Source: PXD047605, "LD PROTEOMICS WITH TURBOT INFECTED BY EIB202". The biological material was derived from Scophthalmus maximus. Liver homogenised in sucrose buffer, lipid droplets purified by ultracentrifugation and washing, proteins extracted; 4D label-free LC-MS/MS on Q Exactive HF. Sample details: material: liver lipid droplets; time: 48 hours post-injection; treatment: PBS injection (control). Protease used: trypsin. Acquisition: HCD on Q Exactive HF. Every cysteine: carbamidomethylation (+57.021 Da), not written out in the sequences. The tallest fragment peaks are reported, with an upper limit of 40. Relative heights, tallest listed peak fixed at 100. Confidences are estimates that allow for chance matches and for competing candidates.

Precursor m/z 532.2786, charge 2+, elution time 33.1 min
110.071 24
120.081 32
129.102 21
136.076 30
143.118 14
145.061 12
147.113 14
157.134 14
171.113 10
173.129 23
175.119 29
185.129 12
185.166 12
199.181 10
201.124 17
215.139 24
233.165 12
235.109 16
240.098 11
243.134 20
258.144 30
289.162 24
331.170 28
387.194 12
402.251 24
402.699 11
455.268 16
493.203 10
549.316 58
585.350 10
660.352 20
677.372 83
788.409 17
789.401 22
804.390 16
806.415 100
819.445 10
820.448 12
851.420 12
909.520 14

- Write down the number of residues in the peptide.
  Number of residues: 9.

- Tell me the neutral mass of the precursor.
  The expression (m/z − 1.00728) × 2 evaluates to 1062.543 Da.

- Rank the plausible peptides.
  SGLEQFINR 0.99

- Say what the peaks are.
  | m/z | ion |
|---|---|
| 806.415 | y6 |
| 677.372 | y5 |
| 549.316 | y4 |
| 120.081 | imm F |
| 258.144 | b3 |
| 175.119 | y1 |
| 402.251 | y3 |
| 289.162 | y2 |
| 215.139 | LE-CO internal |
| 660.352 | y5-NH3 |
| 243.134 | LE internal |
| 788.409 | y6-H2O |
| 143.118 | GL-CO internal |
| 145.061 | b2 |
| 171.113 | GL internal |

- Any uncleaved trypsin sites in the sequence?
  None.